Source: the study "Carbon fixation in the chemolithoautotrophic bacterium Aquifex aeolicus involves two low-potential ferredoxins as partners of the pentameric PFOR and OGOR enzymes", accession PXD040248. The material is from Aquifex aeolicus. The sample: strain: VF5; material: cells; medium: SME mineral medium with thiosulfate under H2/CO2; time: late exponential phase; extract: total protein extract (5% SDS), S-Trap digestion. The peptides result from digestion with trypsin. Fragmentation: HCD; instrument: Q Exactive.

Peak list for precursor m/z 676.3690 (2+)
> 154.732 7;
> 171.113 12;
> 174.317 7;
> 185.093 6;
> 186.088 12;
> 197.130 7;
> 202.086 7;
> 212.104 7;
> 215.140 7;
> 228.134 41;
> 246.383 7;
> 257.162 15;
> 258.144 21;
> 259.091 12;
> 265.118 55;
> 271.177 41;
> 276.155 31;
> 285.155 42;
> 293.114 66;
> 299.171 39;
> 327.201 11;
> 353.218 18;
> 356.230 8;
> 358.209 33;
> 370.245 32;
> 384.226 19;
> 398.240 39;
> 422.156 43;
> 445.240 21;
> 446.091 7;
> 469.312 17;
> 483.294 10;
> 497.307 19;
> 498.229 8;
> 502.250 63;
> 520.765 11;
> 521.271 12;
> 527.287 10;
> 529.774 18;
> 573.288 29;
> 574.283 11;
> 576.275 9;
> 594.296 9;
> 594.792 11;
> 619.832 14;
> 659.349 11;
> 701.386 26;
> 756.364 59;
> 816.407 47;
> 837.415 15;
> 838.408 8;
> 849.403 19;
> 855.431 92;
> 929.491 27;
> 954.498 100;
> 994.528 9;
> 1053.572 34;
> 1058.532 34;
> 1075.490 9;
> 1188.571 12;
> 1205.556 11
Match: LGGAVVVSSHSPNK
Confidence: confident
Runners-up: none found
PTMs: none; Chemical formula: C58H98N18O19; Monoisotopic mass: 1350.7256 Da; Bond coverage: 9 of 13; Order taken from the database: S8-H10, P12-K14
Assignments: b2 at 171.113, internal GGA at 186.088, b3 at 228.134, a4 at 271.177, internal GGAV at 285.155, b4 at 299.171, internal GAVV at 327.201, y3 at 358.209, a5 at 370.245, b5 at 398.240, y4 at 445.240, a6 at 469.312, b6 at 497.307, y10^2+ at 527.287, y13^2+ at 619.832, y7 at 756.364, y8-H2O at 837.415, y8-NH3 at 838.408, y8 at 855.431, y9 at 954.498, b11 at 994.528, y10 at 1053.572
Likely interfering peptide: YEEIDKAPEEK, charge 2, m/z 675.82; its peaks: y2 at 276.155, b2 at 293.114, b3 at 422.156, y4 at 502.250, y5 at 573.288, y6 at 701.386, y7 at 816.407, b7 at 849.403, y8 at 929.491, y9 at 1058.532, b9 at 1075.490